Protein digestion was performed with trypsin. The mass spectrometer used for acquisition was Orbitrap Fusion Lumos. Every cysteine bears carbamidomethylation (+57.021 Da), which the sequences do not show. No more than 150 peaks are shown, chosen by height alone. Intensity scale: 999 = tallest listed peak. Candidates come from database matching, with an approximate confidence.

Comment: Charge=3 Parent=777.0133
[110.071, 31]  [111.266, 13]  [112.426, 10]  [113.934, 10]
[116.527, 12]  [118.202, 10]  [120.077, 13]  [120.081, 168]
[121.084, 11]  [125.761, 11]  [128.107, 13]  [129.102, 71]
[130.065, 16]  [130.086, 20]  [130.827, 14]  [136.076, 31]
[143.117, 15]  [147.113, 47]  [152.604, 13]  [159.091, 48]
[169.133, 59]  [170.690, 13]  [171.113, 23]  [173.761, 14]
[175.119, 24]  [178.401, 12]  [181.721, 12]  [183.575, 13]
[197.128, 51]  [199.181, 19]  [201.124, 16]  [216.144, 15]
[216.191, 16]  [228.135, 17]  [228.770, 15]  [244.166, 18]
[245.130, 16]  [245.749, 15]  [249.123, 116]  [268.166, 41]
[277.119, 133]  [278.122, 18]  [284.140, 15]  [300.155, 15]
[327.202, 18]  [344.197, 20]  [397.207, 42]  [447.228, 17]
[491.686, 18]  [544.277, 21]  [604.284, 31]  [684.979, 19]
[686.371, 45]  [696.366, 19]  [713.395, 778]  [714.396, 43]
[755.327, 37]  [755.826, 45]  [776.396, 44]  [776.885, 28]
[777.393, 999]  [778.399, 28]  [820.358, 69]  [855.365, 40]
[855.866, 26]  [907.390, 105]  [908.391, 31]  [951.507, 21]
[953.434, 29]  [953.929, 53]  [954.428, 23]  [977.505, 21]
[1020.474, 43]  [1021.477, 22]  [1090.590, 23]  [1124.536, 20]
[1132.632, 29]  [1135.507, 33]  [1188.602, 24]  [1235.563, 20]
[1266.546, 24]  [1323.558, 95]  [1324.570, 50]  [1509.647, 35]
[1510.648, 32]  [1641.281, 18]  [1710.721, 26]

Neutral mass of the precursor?
2328.018 Da, found by subtracting 1.00728 from the m/z and multiplying the difference by 3.

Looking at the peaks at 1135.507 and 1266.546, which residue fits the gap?
The observed gap, 131.039, agrees with the residue mass of methionine (M), 131.040.

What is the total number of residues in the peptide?
It contains 19 residues.

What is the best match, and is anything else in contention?
1. FEFPVAEWGMDLSSEHERY - secure, 99%

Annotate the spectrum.
110.071  imm. H
120.081  imm. F
121.084  imm. F 13C
136.076  imm. Y
159.091  imm. W
249.123  a(2)
268.166  int(PVA)
277.119  b(2)
278.122  b(2) 13C
300.155  int(VAE)
344.197  int(FPV)
397.207  int(PVAE)
604.284  y(4)
684.979  y(17)^3
755.327  y(12)^2
755.826  y(12)^2 13C
820.358  y(6)
855.365  y(14)^2
855.866  y(14)^2 13C
907.390  y(7)
908.391  y(7) 13C
953.434  y(16)^2
953.929  y(16)^2 13C
954.428  y(16)^2 13C2
1020.474  y(8)
1021.477  y(8) 13C
1135.507  y(9)
1266.546  y(10)
1323.558  y(11)
1324.570  y(11) 13C